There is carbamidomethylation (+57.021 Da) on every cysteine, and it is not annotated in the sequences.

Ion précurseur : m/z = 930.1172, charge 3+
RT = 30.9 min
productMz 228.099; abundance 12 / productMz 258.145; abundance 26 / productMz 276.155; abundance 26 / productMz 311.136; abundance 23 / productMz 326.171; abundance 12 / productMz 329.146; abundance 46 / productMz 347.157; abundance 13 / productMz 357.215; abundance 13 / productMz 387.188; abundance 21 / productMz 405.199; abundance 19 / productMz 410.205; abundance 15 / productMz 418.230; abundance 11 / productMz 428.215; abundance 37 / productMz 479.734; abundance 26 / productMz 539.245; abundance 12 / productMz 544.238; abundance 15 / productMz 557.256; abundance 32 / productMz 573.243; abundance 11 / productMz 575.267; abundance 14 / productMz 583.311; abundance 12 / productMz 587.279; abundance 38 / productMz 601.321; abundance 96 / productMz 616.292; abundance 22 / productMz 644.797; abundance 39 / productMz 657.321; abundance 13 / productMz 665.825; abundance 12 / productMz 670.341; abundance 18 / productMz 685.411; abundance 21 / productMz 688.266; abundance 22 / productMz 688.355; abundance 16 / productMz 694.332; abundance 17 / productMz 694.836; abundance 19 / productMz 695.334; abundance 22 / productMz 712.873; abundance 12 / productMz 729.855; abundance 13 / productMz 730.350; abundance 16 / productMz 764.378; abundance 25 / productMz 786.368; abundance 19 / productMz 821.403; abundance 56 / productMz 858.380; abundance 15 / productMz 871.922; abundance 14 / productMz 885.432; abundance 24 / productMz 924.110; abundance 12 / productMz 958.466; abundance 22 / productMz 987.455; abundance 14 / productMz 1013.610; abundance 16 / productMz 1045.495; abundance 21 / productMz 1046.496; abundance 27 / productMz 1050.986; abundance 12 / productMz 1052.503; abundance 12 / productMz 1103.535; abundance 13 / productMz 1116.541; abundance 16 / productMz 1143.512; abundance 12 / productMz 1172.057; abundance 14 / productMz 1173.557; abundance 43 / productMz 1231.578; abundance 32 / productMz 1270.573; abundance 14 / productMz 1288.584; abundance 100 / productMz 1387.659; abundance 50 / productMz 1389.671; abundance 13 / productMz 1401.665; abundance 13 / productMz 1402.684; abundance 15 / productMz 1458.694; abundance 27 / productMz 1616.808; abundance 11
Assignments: 276.155 (y(2) +EK), 405.199 (y(3) +E), 601.321 (y(5) +PV), 764.378 (y(6) +Y), 821.403 (y(7) +G), 958.466 (y(8) +H), 479.734 (y(8)++), 1045.495 (y(9) +S), 1116.541 (y(10) +A), 1173.557 (y(11) +G), 587.279 (y(11)++), 1288.584 (y(12) +N(deam)), 644.797 (y(12)++), 1387.659 (y(13) +V), 694.332 (y(13)++), 1458.694 (y(14) +A), 729.855 (y(14)++), 871.922 (y(17)++ +GQV), 1050.986 (y(20)++ +KDN(deam)), 1172.057 (y(22)++ +EL), 347.157 (b(4)), 575.267 (b(6) +VE), 688.355 (b(7) +L), 1046.496 (b(10) +KDN(deam)), 1103.535 (b(11) +G), 1231.578 (b(12) +Q), 616.292 (b(12)++), 665.825 (b(13)++ +V), 1401.665 (b(14) +A), 258.145 (y(2)-H2O), 387.188 (y(3)-H2O), 583.311 (y(5)-H2O), 1270.573 (y(12)-H2O), 228.099 (b(3)-H2O), 329.146 (b(4)-H2O), 428.215 (b(5)-H2O), 557.256 (b(6)-H2O), 670.341 (b(7)-H2O), 657.321 (b(13)-NH3++), 924.110 (parent-H2O+++), 326.171 (int. PVE), 357.215 (int. LKD), 694.836 (y(13)++ M+1), 695.334 (y(13)++ M+2), 730.350 (y(14)++ M+1)
Peptide matches:
1) SGTTVELKDN(deam)GQVAVN(deam)GASHGYPVEEK (98%)
PTMs: deamidation on N10 and deamidation on N16
Precursor error: +3.5 ppm
Share of listed intensity explained: 80%
Backbone bonds with an ion: 19 of 26
Source protein: Apolipophorin isoform X1 (LOC113521068, A0A6J1X726)
Taxon: Galleria mellonella
Observed mass: 2787.330 Da

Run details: The sample analysed here came from Galleria mellonella. Saliva diluted in Tris-Cl/NaCl/DTT/glycerol buffer; tryptic peptides separated on Easy-nLC 1000 with PepMap C18 (15 cm), 60 min gradient; Q Exactive HF, data-dependent top-15 HCD, positive mode; Sequest/Proteome Discoverer search. Sample details: material: saliva; time: larva; medium: beeswax. Proteins were proteolysed with trypsin. Instrument used: Q Exactive HF.